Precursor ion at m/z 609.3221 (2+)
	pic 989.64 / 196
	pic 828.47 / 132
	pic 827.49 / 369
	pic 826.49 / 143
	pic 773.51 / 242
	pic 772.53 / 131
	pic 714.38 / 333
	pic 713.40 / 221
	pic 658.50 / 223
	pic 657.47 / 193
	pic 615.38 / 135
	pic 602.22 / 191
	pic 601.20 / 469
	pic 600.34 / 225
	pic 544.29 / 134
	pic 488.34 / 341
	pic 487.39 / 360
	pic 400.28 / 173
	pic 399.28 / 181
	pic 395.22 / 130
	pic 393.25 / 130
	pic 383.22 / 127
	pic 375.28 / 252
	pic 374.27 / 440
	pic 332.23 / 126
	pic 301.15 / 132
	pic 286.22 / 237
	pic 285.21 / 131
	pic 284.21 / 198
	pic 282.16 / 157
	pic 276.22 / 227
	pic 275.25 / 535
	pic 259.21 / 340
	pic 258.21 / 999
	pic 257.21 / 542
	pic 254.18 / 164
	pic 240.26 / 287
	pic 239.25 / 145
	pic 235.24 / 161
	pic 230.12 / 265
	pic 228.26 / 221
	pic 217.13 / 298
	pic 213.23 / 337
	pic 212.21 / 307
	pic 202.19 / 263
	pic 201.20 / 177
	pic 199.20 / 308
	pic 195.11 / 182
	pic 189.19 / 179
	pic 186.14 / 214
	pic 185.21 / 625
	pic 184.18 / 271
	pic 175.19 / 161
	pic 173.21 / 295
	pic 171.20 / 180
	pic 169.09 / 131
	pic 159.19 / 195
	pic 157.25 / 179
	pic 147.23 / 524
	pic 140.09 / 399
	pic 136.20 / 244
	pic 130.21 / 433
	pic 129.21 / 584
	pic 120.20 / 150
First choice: QTSEDGILVQK [very high, 99%]
PTMs: none | Molecular formula: C51H88N14O20 | Error: -0.2 ppm | Matched intensity: 37% | Precursor neutral mass: 1216.630 Da
Identified fragments:
y1-18: 129.21
y1: 147.23
a2: 202.19
b2-18: 212.21
b2-17: 213.23
b2: 230.12
y2-18: 257.21
y2-17: 258.21
y2: 275.25
y3: 374.27
y4: 487.39
b5-17: 544.29
y6: 657.47
b7-18: 713.40
b7-17: 714.38
y7: 772.53
b8-18: 826.49

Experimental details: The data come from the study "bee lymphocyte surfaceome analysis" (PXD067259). The sample is from Apis mellifera. Sample details: material: hemocytes; extract: cell-surface tryptic shaving peptides. The digestion used trypsin. Acquired on Orbitrap Exploris 240 with HCD. Low-resolution MS/MS; allow 0.5 m/z on fragment masses.